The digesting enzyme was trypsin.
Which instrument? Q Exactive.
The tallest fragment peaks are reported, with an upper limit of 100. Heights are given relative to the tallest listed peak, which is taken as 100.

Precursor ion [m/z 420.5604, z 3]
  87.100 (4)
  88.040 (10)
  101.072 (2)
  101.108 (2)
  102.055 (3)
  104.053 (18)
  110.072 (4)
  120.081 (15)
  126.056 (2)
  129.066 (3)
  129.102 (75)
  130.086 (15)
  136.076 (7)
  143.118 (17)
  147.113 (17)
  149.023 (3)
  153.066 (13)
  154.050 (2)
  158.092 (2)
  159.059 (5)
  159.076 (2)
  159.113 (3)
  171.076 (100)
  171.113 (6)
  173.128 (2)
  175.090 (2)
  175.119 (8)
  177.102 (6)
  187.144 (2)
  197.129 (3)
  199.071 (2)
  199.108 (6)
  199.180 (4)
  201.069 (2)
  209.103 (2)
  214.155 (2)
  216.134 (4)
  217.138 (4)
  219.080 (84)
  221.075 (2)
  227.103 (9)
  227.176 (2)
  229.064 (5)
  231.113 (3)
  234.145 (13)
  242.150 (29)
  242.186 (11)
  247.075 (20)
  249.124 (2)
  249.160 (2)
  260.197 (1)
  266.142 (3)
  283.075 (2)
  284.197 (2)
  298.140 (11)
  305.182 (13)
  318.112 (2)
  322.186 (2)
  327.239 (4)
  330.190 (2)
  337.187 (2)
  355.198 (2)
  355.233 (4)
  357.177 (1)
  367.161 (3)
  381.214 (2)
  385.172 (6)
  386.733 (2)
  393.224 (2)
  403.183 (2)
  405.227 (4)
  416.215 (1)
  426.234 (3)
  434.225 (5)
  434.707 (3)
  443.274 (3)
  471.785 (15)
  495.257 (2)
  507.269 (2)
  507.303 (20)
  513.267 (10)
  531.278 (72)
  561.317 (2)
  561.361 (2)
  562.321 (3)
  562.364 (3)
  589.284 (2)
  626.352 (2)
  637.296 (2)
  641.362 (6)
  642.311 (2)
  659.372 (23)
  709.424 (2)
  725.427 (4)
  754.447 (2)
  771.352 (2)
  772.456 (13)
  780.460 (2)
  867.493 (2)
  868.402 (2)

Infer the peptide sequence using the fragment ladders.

The neutral mass of the precursor (m/z 420.5604, 3+) is 1258.659 Da.

y ions in order from the C-terminus, measured from water plus a proton (19.018):
y1 147.113: +128.095 = K
y2 234.145: +87.032 = S
y3 305.182: +71.037 = A
y4 434.225: +129.043 = E
y5 531.278: +97.053 = P
y6 659.372: +128.094 = K
y7 772.456: +113.084 = L/I
From the last y ion up to MH+: 487.21 = a gap, not read here

b ions: N-terminus first, starting mass one proton (1.007):
b2 247.075: +246.068 = a gap (could be D + M, in either order)
b3 318.112: +71.037 = A

The complement of y 772.456 lies 170.11 from b 318.112: a gap (could be A + V, or G + L/I, in either order)

Partial sequence: [246.068]A[170.11]LKPEASK. Read L as L or I.

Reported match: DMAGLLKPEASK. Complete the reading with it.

- DM: calculated 246.067, observed 246.068
- GL: calculated 170.106, observed 170.11
The whole peptide comes to 1258.659 Da, against 1258.659 measured.

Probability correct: 99%
Fragment matches:
147.11 → y1
234.15 → y2
305.18 → y3
434.23 → y4
531.28 → y5
266.14 → y5²⁺
659.37 → y6
330.19 → y6²⁺
772.46 → y7
386.73 → y7²⁺
443.27 → y8²⁺
471.79 → y9²⁺
507.30 → y10²⁺
247.08 → b2
318.11 → b3
129.10 → y1-H2O
130.09 → y1-NH3
216.13 → y2-H2O
416.22 → y4-H2O
209.10 → y4-NH3²⁺
513.27 → y5-H2O
641.36 → y6-H2O
754.45 → y7-H2O
229.06 → b2-H2O
88.04 → a1
219.08 → a2
101.07 → int AG-CO
129.07 → int AG
143.12 → int GL-CO
159.08 → int AS
171.11 → int GL
199.11 → int PE-CO
199.18 → int LL-CO
227.10 → int PE
227.18 → int LL
242.15 → int AGL
242.19 → int LK
284.20 → int GLL
298.14 → int PEA
337.19 → int KPE-H2O
355.20 → int KPE
355.23 → int AGLL
385.17 → int PEAS
426.23 → int KPEA
101.11 → Imm-K
102.06 → Imm-E
104.05 → Imm-M